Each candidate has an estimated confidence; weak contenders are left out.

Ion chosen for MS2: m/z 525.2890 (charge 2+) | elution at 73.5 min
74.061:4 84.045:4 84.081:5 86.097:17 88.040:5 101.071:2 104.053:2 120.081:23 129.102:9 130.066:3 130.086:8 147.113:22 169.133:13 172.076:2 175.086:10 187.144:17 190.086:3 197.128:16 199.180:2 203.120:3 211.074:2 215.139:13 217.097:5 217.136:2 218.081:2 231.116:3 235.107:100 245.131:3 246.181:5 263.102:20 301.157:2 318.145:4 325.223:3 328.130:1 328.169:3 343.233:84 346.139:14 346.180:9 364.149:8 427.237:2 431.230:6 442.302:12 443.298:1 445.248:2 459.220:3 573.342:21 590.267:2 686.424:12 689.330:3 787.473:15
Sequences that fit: {"DFTIMVPVK": "99%"}
Monoisotopic mass: 1048.5627 Da
Precursor error: +0.7 ppm
Explained intensity: 91%
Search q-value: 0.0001
Identified fragments: [(235.107, "a2"), (343.233, "y3"), (120.081, "Imm-F"), (147.113, "y1"), (573.342, "y5"), (263.102, "b2"), (187.144, "internal TI-CO"), (86.097, "Imm-L/I"), (197.128, "internal VP"), (787.473, "y7"), (346.139, "b3-H2O"), (215.139, "internal TI"), (169.133, "internal VP-CO"), (442.302, "y4"), (686.424, "y6"), (346.180, "internal TIM"), (129.102, "y1-H2O"), (364.149, "b3"), (130.086, "y1-NH3"), (84.081, "Imm-K-NH3"), (88.040, "a1"), (246.181, "y2"), (74.061, "Imm-T"), (689.330, "b6-H2O"), (325.223, "y3-H2O"), (459.220, "b4-H2O"), (245.131, "internal IM"), (203.120, "internal MV-CO"), (231.116, "internal MV"), (328.169, "internal MVP"), (445.248, "internal TIMV"), (104.053, "Imm-M"), (590.267, "b5-H2O"), (217.136, "internal IM-CO"), (427.237, "internal MVPV")]

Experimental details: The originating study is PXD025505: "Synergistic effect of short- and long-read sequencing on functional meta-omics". Cleavage enzyme: trypsin. Mass spectrometer used: Q Exactive HF.